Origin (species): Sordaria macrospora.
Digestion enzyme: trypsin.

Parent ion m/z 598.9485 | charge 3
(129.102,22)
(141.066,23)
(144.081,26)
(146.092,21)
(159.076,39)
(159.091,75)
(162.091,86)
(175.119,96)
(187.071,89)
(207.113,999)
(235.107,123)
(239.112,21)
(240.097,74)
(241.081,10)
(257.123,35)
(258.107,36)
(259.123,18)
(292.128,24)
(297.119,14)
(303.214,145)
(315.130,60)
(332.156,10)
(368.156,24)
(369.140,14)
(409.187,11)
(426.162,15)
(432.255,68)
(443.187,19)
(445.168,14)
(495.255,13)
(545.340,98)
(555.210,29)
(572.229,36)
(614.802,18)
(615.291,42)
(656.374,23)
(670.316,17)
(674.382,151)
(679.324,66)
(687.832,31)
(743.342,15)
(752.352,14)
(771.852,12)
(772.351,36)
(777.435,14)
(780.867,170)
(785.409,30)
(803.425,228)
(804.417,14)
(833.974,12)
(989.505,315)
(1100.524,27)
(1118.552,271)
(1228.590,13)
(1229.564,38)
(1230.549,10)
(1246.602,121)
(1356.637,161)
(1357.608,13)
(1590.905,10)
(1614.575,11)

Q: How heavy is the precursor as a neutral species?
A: Applying (m/z − 1.00728) × 3 yields 1793.824 Da.

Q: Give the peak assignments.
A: int. GE-CO at 159.076, imm(W) at 159.091, y1 at 175.119, int. GE at 187.071, a2 at 207.113, b2 at 235.107, int. EQ-H2O at 240.097, int. QQ at 257.123, int. EQ at 258.107, b3 at 292.128, int. GEQ-H2O at 297.119, y2 at 303.214, int. GEQ at 315.130, y3 at 432.255, int. GEQQ at 443.187, int. EWE at 445.168, y7++ at 495.255, y4 at 545.340, y9-H2O++ at 614.802, y9-NH3++ at 615.291, y5-H2O at 656.374, y5 at 674.382, y10-NH3++ at 679.324, y10++ at 687.832, y11++ at 752.352, y12-NH3++ at 772.351, y12++ at 780.867, y6-H2O at 785.409, y6 at 803.425, y7 at 989.505, y8 at 1118.552, y9-H2O at 1228.590, y9 at 1246.602

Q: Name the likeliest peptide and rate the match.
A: SFGEQQEWEELEKR (prob. 99%)